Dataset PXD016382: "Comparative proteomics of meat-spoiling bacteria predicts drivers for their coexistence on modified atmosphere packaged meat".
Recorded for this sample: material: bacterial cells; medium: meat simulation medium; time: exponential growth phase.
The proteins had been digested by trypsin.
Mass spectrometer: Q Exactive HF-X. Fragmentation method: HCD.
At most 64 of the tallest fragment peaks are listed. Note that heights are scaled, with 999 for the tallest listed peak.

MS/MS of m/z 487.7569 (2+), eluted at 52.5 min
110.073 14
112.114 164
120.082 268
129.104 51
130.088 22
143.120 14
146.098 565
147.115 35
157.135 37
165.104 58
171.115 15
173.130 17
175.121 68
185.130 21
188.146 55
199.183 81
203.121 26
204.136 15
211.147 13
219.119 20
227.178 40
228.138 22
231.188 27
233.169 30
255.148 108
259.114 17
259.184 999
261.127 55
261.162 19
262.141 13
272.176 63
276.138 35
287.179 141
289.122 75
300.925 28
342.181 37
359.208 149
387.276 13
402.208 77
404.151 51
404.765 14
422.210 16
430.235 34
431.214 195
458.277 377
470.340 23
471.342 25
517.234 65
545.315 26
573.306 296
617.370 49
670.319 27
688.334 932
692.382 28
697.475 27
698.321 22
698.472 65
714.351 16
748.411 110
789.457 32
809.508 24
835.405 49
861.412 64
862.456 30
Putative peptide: [Delta:H(2)C(2)]-LFDDVSPR
P(correct): 85%
Precursor mass error: +12.7 ppm; Share of listed intensity explained: 63%; Protein: Large ribosomal subunit protein bL17 (rplQ, A0AB35FZM9); Location: 89-96; Precursor neutral mass: 973.499 Da
Annotated peaks:
mz,ion
112.114,a1
120.082,imm. F
175.121,y1
255.148,y2-17
259.184,a2
272.176,y2
287.179,b2
342.181,y3-17
359.208,y3
402.208,b3
458.277,y4
517.234,b4
573.306,y5
670.319,y6-18
688.334,y6
835.405,y7